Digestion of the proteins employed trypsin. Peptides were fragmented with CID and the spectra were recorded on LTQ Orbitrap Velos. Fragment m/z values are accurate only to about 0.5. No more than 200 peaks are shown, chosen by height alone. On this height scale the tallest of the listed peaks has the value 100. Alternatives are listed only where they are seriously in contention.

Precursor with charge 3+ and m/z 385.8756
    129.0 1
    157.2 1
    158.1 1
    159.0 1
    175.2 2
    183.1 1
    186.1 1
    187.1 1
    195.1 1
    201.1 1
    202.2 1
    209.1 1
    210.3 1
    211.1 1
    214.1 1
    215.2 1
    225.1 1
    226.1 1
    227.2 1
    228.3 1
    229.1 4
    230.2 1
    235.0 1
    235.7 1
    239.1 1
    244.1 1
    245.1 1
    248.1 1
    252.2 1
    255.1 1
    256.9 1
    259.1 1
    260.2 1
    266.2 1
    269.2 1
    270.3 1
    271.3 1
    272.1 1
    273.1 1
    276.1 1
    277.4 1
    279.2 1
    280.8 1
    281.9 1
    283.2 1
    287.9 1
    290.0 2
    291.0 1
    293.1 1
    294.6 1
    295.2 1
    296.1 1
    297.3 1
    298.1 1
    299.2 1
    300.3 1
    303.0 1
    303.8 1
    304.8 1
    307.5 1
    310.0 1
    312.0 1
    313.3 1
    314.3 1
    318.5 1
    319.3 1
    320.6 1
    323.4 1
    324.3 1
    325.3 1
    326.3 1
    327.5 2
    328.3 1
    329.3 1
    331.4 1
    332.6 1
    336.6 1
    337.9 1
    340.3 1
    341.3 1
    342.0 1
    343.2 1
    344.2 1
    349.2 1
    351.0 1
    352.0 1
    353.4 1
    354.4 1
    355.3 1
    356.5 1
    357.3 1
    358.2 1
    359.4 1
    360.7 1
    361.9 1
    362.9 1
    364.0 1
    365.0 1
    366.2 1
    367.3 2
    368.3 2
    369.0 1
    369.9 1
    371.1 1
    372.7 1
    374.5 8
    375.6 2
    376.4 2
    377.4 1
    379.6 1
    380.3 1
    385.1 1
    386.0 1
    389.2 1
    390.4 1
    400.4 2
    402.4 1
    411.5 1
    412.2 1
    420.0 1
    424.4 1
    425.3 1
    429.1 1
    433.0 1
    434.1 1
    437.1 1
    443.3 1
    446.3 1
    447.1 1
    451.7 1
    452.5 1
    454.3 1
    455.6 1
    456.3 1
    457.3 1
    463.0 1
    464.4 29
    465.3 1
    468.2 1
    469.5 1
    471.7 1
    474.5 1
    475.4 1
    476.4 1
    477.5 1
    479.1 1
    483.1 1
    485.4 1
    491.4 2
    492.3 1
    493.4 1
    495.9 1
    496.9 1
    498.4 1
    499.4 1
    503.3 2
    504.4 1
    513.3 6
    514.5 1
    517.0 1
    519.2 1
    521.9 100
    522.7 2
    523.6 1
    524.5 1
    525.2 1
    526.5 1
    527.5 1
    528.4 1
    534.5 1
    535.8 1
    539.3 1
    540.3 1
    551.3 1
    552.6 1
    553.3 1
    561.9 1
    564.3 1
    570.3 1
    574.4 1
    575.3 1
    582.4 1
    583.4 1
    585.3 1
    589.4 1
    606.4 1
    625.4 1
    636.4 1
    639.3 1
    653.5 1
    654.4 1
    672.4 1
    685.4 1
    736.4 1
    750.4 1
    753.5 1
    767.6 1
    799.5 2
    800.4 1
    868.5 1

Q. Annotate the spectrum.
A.
* 290.0 = y2
* 400.4 = y7²⁺
* 464.4 = y8²⁺
* 521.9 = y9²⁺
* 229.1 = b2

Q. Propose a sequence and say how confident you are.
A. IDKPQANVDR
Match probability: 99%

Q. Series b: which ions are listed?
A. b2.

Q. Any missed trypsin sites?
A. The peptide contains none.

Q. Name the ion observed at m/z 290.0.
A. m/z 290.0 represents y2, namely the last 2 residues (DR), charge 1+.

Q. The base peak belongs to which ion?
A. m/z 521.9 is identified as y9²⁺, representing the last 9 residues (DKPQANVDR), charge 2+.